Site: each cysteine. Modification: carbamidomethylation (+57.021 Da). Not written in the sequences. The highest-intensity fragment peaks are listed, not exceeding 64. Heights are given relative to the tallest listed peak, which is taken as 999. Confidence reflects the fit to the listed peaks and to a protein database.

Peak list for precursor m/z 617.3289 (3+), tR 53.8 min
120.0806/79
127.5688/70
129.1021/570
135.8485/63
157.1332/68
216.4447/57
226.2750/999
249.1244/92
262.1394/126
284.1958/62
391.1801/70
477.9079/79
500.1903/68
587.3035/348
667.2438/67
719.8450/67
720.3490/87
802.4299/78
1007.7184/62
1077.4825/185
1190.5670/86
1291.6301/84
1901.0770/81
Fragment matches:
m/z 262.1394: y2 +DK
m/z 391.1801: y3 +E
m/z 587.3035: y5 +PV
m/z 802.4299: y7 +SK
m/z 1077.4825: y9 +DC
m/z 1190.5670: y10 +I
m/z 1291.6301: y11 +T
m/z 719.8450: y12 2+ +F
m/z 129.1021: y1-H2O
m/z 284.1958: int ALV
m/z 120.0806: immonium F
m/z 720.3490: y12 2+ isotope
First choice: KALVFTIDCSKPVEDK - 99%
PTMs: only the fixed ones | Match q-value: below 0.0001 | Protein: Large ribosomal subunit protein eL22 (CHLRE_07g357850v5, A8JI94) | Location: 17-32 | Taxon: Chlamydomonas reinhardtii

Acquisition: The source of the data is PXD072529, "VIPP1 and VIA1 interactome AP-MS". Organisms in this study: Synechocystis sp. PCC 6803 and Chlamydomonas reinhardtii. Conditions of this sample: extract: co-immunoprecipitation eluate, in-gel trypsin digest. Peptides were generated by digestion with trypsin. MS/MS fragmentation: HCD.